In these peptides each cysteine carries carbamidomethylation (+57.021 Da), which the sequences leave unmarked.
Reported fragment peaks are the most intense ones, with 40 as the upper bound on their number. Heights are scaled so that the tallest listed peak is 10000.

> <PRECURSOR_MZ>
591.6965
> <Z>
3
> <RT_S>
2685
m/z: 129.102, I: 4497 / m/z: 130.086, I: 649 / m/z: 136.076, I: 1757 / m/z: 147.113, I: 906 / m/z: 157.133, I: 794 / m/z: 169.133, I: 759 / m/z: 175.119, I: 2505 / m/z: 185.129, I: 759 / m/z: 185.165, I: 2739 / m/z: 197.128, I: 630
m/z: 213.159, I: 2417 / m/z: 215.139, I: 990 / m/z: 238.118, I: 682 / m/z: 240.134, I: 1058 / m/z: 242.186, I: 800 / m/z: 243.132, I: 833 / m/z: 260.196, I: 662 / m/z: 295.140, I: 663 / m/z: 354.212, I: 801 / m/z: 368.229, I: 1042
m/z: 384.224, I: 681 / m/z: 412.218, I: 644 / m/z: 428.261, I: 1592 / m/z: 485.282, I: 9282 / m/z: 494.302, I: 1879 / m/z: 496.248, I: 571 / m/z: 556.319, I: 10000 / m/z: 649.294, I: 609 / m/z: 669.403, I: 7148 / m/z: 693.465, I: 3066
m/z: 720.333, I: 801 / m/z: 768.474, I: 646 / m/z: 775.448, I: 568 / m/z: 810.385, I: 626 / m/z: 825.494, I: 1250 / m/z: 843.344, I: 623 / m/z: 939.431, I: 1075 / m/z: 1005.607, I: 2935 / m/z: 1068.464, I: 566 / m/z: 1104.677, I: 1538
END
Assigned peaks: 157.133 (internal IA-CO), 169.133 (internal PV-CO), 175.119 (y1), 185.129 (internal IA), 185.165 (a2), 197.128 (internal PV), 213.159 (b2), 240.134 (internal PAA), 242.186 (internal LK), 354.212 (y3-NH3), 368.229 (internal KPAA), 412.218 (internal PGTGV), 428.261 (y4), 485.282 (y5), 494.302 (b11-H2O^2), 556.319 (y6), 669.403 (y7), 693.465 (b7), 768.474 (y8), 825.494 (y9), 1005.607 (b11), 1104.677 (b12)
Proposed sequence: VLLKPAAPGTGVIAGGPVR
Assignment confidence: very high, 99%
Mods: none | Molecular formula: C81H141N23O21 | Explained intensity: 75% | Bond coverage: 9 of 18 | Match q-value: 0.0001 | From protein: Small ribosomal subunit protein uS5 (rpsE, Q2RFR4) | Residues: 94-112 | Precursor neutral mass: 1772.068 Da | Residues whose order the peaks leave open: V1-L2, L3-A7, P8-T10, G16-V18

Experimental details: Organism: Moorella thermoacetica ATCC 39073. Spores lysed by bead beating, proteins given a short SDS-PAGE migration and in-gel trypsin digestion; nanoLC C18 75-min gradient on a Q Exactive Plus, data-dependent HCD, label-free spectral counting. The sample: strain: ATCC 39073; material: spores; treatment: sporulation at 55 °C; medium: meat liver agar; extract: total spore protein extract. Digestion of the proteins employed trypsin. The spectra come from Exactive Plus, and fragmentation was by HCD.